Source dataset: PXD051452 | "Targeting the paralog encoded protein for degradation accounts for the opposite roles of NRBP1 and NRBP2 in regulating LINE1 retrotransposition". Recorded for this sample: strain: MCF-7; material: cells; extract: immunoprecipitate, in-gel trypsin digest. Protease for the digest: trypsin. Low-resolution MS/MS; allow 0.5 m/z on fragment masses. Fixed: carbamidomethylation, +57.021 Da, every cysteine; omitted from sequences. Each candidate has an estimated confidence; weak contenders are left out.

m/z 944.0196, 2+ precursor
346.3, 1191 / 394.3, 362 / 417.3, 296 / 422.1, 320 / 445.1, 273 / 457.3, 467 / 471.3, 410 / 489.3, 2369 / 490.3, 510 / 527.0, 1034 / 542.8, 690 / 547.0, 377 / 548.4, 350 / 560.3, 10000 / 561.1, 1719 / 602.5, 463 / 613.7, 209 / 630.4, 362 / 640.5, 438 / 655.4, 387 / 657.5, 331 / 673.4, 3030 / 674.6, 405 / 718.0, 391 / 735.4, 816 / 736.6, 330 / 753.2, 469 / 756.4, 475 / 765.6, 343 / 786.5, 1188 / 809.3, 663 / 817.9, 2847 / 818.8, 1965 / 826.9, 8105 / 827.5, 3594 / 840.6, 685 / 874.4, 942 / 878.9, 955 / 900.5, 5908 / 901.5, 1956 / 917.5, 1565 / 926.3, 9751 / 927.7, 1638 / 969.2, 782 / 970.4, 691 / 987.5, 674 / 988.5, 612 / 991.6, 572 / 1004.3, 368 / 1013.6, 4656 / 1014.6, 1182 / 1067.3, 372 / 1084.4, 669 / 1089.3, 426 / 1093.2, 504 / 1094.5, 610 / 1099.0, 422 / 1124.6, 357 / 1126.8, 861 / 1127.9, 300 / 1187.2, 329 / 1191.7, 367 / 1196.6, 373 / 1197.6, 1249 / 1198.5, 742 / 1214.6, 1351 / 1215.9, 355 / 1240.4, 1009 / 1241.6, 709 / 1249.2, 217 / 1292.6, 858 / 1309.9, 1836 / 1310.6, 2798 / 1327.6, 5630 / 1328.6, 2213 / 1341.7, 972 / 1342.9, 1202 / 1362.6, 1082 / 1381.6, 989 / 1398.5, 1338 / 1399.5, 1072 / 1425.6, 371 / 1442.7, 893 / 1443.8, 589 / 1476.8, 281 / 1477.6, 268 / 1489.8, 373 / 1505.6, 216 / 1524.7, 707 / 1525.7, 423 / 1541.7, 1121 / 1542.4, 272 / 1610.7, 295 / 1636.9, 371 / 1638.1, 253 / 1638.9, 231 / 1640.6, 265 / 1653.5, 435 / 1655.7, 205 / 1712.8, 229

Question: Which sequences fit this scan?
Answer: FSPLTTNLINLLAE(me)NGR, 90%

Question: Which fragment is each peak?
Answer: 346.3 is y3 | 489.3 is y4 | 560.3 is y5 | 673.4 is y6 | 786.5 is y7 | 900.5 is y8 | 1013.6 is y9 | 1126.8 is y10 | 1240.4 is y11 | 1341.7 is y12 | 1442.7 is y13 | 826.9 is y15^2+ | 445.1 is b4 | 874.4 is b8 | 987.5 is b9 | 1214.6 is b11 | 1327.6 is b12 | 1541.7 is b14 | 1712.8 is b16 | 471.3 is y4-18 | 655.4 is y6-18 | 817.9 is y15-18^2+ | 1196.6 is b11-18 | 1197.6 is b11-17 | 1309.9 is b12-18 | 1310.6 is b12-17 | 417.3 is a4 | 490.3 is y4 M+1 | 901.5 is y8 M+1 | 1014.6 is y9 M+1 | 1127.9 is y10 M+1 | 1198.5 is b11-17 M+1 | 1241.6 is y11 M+1 | 1328.6 is b12 M+1 | 1443.8 is y13 M+1

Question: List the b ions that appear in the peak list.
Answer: b4, b8, b9, b11, b12, b14 and b16.

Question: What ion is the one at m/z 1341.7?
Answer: m/z 1341.7 is assigned as y12, that is, the last 12 residues (TNLINLLAENGR), charge 1+.

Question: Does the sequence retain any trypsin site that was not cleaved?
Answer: None were missed.

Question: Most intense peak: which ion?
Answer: That peak, m/z 560.3, is y5: the last 5 residues (AENGR), charge 1+.